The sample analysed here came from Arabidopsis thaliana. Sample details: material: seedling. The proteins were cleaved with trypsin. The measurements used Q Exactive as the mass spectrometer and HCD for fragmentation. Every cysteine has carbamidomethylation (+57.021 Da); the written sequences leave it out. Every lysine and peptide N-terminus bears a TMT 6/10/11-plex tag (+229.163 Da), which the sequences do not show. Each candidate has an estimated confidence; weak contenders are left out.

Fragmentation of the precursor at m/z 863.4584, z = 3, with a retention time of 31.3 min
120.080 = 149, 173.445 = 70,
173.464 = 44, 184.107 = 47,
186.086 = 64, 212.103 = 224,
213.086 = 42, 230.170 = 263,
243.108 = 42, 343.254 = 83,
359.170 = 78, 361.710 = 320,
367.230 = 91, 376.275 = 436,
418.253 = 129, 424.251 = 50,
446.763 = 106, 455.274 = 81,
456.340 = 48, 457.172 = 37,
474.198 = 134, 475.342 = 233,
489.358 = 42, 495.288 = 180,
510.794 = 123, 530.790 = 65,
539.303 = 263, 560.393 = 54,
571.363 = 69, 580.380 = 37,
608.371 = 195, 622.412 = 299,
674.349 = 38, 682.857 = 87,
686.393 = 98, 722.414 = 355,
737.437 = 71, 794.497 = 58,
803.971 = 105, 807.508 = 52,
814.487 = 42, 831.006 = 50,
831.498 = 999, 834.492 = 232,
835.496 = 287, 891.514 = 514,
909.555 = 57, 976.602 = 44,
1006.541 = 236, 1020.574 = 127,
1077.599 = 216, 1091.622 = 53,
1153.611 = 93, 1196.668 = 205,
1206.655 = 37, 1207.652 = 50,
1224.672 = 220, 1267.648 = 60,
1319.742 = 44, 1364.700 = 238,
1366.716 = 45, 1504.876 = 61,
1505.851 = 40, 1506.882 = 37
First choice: HGAINLGQGFPNFDGPDFVK
Estimated confidence: 0.99
Next best: n/a
Molecular formula: C114[13C]8H180N28[15N]2O32 | Precursor error: -2.1 ppm | Explained intensity: 74% | Cleavages seen: 19 of 19
Peak assignments: [(376.275, "y1+"), (475.342, "y2+"), (622.412, "y3+"), (737.437, "y4+"), (834.492, "y5+"), (891.514, "y6+"), (1006.541, "y7+"), (1153.611, "y8+"), (1267.648, "y9+"), (1364.700, "y10+"), (682.857, "y10++"), (367.230, "b1+"), (424.251, "b2+"), (495.288, "b3+"), (608.371, "b4+"), (722.414, "b5+"), (361.710, "b5++"), (835.496, "b6+"), (418.253, "b6++"), (446.763, "b7++"), (1020.574, "b8+"), (510.794, "b8++"), (1077.599, "b9+"), (539.303, "b9++"), (1224.672, "b10+"), (530.790, "b9-NH3++"), (1206.655, "b10-H2O+"), (1207.652, "b10-NH3+"), (580.380, "a4+"), (807.508, "a6+"), (1196.668, "a10+"), (184.107, "PN-CO internal"), (186.086, "GQ internal"), (212.103, "PN internal"), (213.086, "PD internal"), (243.108, "GQG internal"), (359.170, "FPN internal"), (474.198, "PNFD internal"), (120.080, "immonium F"), (230.170, "tag ion")]